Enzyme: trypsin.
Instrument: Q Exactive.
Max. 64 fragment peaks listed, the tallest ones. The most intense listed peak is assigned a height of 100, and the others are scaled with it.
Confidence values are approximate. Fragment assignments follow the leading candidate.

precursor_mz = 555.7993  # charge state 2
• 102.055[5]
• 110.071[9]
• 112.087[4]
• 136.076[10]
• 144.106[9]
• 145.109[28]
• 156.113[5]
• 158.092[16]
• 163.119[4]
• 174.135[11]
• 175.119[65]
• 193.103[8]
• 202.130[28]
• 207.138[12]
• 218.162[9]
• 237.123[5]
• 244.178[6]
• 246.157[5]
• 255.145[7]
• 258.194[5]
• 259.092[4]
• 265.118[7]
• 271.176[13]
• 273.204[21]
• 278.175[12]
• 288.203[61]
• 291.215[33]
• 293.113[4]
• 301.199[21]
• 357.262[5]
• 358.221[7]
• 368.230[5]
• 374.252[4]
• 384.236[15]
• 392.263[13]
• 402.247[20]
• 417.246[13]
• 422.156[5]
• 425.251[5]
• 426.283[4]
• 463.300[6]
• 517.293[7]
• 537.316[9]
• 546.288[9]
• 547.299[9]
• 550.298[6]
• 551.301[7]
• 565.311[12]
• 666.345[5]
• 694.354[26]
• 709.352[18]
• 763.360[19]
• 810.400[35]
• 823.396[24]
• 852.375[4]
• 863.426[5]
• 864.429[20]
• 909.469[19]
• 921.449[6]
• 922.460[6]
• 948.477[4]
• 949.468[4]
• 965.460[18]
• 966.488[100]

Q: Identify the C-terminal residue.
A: R, arginine.

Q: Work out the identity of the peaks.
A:
ion	m/z
y(1)	175.119
y(2)	288.203
y(3)	417.246
y(4)	546.288
y(5)	709.352
y(6)	810.400
y(7)	909.469
b(1)	202.130
b(2)	301.199
b(3)	402.247
b(4)	565.311
b(5)	694.354
b(6)	823.396
y(1)-NH3	158.092
y(2)-NH3	271.176
b(3)-H2O	384.236
b(4)-H2O	547.299
a(1)	174.135
a(2)	273.204
a(3)	374.252
a(4)	537.316
int TY-CO	237.123
int EE	259.092
int TY	265.118
int YE	293.113
int YEE	422.156
imm. E	102.055
imm. R-NH3	112.087
imm. Y	136.076
tag ion	145.109

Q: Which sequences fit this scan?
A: [+144.1021]-GVTYEELR
Conf.: 99%

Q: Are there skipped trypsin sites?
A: Zero.